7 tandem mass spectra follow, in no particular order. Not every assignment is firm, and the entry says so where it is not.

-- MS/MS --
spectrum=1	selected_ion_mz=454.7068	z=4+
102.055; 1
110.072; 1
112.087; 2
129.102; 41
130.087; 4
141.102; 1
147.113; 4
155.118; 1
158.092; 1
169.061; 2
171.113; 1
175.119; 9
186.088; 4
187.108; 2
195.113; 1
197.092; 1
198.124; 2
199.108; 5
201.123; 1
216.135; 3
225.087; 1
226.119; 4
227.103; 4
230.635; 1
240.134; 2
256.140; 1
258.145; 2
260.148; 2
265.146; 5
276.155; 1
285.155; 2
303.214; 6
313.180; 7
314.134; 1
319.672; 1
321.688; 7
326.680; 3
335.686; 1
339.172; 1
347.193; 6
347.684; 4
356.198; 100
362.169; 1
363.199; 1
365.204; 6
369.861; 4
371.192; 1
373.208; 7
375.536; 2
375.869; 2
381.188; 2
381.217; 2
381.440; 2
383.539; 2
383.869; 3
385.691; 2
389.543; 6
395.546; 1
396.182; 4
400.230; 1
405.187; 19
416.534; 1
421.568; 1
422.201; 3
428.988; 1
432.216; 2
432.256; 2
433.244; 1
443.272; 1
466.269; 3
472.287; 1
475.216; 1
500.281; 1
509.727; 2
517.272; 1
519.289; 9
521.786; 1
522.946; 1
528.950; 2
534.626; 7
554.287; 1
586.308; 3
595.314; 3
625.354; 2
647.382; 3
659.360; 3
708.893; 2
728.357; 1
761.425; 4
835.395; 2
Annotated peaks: no assignments
Peptide: unidentified

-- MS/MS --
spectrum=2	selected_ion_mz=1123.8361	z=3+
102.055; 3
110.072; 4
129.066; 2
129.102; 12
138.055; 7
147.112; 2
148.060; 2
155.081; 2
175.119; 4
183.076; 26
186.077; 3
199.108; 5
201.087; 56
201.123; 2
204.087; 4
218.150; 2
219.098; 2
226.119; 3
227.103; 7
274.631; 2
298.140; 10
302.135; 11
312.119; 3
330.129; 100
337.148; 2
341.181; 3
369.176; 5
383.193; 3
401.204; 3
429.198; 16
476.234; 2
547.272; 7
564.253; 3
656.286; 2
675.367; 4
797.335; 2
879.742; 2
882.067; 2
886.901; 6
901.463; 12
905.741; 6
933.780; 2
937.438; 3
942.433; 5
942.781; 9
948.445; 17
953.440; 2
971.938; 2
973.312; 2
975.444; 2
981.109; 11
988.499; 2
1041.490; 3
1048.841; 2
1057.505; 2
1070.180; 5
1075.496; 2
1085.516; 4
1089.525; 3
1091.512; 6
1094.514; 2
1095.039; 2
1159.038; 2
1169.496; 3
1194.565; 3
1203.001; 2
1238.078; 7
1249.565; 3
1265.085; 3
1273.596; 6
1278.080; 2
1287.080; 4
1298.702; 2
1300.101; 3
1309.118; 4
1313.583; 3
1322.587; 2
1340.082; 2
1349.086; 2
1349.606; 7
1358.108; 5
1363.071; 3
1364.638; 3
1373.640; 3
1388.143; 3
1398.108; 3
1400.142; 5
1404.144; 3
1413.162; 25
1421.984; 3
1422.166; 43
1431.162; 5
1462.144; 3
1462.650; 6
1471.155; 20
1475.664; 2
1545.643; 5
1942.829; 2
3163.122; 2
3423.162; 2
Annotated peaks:
y1+: 147.112
y2+: 218.150
y4+: 476.234
y5+: 547.272
y6+: 675.367
y8+: 901.463
y9+: 988.499
y22++: 1287.080
y23++: 1322.587
y24++: 1358.108
y26++: 1471.155
b2+: 201.087
b3+: 330.129
b4+: 429.198
y1-H2O+: 129.102
y2-NH3+: 201.123
y12-H3PO4+: 1298.702
y20-H3PO4++: 1159.038
y21-H3PO4++: 1194.565
y22-H3PO4++: 1238.078
y23-H3PO4++: 1273.596
y23-H2O++: 1313.583
y24-H3PO4++: 1309.118
y24-NH3++: 1349.606
y25-H3PO4++: 1373.640
y26-H3PO4++: 1422.166
y26-H2O++: 1462.144
y26-NH3++: 1462.650
b2-H2O+: 183.076
b3-H2O+: 312.119
a1+: 102.055
a3+: 302.135
a4+: 401.204
internal PE-CO: 199.108
internal PE: 227.103
internal PEA: 298.140
internal PEAA: 369.176
Peptide: (+42.01)-SAEVPEAASAEEQKEMEDKVT(+79.97)SPEKAEEAK (moderate); else (+42.01)-SAEVPEAASAEEQKEMEDKVTS(+79.97)PEKAEEAK (very weak)
Taxon: Homo sapiens

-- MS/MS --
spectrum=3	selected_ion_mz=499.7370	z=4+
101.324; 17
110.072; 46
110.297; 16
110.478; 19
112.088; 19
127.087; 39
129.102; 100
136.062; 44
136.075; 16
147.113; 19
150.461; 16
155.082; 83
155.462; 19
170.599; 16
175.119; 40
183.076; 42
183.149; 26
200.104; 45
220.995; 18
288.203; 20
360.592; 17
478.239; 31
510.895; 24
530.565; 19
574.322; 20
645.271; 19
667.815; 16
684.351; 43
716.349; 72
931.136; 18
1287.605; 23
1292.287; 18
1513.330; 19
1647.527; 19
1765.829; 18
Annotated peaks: no assignments
Peptide: unknown

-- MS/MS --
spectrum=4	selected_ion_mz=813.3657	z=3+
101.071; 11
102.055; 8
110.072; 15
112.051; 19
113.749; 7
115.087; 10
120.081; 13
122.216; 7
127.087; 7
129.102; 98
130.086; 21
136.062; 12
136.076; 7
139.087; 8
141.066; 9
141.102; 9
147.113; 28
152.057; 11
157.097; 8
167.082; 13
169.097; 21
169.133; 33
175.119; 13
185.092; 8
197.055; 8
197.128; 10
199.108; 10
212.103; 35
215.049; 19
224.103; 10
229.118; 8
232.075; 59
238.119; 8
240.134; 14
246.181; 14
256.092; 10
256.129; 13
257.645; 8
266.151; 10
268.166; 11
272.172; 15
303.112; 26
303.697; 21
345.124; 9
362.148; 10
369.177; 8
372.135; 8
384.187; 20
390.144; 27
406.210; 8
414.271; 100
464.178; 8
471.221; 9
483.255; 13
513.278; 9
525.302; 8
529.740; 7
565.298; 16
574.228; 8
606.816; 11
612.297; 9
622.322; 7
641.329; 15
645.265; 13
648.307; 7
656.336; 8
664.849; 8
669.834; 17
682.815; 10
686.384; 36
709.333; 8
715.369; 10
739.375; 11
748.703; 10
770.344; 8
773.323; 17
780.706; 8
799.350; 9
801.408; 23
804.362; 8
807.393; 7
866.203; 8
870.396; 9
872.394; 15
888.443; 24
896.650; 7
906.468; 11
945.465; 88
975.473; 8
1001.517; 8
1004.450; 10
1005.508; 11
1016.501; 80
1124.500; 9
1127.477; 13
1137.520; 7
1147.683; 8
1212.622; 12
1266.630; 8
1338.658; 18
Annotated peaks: no assignments
Peptide: no peptide assigned

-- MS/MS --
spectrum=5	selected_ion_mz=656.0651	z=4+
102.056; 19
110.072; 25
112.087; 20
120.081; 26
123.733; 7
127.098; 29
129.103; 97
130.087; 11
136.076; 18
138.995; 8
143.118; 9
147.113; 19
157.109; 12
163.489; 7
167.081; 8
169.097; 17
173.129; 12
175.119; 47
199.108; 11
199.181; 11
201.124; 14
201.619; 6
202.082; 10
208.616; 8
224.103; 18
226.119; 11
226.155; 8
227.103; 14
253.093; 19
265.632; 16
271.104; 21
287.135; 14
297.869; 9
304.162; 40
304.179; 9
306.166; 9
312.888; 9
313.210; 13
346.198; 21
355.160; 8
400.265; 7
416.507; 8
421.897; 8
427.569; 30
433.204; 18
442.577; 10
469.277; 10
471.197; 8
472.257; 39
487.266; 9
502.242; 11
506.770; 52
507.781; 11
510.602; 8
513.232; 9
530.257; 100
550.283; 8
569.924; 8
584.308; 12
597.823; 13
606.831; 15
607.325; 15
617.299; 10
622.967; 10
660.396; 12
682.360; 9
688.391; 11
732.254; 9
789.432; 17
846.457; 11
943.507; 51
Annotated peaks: no assignments
Peptide: no peptide assigned

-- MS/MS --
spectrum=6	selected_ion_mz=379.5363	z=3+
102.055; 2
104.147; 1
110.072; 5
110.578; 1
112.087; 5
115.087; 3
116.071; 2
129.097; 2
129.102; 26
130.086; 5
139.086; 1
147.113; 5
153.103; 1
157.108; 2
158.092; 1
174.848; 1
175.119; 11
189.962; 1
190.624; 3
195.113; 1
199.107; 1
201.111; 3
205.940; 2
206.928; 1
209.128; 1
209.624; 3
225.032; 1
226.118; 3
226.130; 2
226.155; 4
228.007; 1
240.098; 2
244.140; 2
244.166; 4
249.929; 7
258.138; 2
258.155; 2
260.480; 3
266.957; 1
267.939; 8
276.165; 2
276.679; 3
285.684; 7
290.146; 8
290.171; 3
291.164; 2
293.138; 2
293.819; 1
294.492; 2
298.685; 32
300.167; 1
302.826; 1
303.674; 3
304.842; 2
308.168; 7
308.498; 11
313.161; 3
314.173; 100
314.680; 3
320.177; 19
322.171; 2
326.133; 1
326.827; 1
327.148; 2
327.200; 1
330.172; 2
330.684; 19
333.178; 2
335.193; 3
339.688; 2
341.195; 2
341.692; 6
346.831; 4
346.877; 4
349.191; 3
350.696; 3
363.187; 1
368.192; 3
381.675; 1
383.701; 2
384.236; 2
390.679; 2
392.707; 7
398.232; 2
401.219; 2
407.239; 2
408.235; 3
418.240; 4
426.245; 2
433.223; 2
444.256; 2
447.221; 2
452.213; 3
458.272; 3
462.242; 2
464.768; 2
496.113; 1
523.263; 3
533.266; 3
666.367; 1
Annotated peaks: no assignments
Peptide: none found

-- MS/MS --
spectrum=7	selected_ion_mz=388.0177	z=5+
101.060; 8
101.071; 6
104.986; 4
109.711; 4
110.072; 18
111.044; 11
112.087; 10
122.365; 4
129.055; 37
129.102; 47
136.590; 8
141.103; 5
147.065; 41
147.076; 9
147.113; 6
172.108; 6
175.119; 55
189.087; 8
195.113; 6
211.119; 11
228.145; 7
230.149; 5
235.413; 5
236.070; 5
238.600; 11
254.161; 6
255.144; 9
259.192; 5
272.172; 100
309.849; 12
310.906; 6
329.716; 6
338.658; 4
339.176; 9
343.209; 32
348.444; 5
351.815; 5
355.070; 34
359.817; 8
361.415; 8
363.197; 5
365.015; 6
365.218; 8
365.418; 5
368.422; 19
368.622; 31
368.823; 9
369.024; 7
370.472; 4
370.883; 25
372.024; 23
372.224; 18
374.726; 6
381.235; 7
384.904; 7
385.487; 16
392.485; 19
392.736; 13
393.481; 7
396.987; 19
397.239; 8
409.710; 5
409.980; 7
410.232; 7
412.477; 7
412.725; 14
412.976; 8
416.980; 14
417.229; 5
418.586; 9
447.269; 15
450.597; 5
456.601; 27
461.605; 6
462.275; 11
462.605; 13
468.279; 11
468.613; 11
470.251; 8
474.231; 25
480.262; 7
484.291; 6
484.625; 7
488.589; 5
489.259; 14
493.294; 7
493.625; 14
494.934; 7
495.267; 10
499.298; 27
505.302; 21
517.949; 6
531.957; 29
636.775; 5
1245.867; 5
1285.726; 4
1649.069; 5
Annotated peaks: no assignments
Peptide: no reliable match

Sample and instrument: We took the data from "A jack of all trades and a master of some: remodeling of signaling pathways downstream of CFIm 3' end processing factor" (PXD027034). The sample derives from Homo sapiens. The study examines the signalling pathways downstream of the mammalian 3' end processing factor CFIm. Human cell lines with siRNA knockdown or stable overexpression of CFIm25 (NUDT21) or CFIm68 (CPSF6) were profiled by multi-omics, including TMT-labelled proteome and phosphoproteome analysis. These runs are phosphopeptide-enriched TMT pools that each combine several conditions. Instrument: Q Exactive HF.